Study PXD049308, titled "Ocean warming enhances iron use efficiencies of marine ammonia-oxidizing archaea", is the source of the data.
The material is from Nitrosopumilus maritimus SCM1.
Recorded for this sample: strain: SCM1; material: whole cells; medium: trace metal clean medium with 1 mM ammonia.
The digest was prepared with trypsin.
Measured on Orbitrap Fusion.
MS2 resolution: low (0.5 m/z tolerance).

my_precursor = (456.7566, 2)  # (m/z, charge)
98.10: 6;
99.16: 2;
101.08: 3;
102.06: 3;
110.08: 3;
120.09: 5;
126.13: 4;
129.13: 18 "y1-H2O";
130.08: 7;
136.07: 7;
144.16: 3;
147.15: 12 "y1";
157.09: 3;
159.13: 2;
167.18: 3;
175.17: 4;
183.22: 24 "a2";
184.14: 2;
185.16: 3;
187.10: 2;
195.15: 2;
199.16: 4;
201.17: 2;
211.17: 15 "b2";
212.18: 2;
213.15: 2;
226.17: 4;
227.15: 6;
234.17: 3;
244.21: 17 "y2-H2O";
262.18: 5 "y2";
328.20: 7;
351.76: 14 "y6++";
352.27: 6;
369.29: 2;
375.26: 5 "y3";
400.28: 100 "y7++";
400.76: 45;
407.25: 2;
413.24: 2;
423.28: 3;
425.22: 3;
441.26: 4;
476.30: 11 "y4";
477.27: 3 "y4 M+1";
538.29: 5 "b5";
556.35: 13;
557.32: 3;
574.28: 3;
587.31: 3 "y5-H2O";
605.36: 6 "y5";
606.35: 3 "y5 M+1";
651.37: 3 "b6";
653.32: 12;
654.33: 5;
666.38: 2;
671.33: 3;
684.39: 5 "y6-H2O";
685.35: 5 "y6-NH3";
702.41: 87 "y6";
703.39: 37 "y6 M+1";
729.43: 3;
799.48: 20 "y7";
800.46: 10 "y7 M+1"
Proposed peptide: IPPETLDK
Certainty: 0.99
PTMs: none; Formula: C41H69N9O14; Cleavages seen: 7 of 7; From protein: AAA family ATPase, CDC48 subfamily (Nmar_0101, A9A140); Residues: 410-417; Organism: Nitrosopumilus maritimus; Stretches of unproven order: none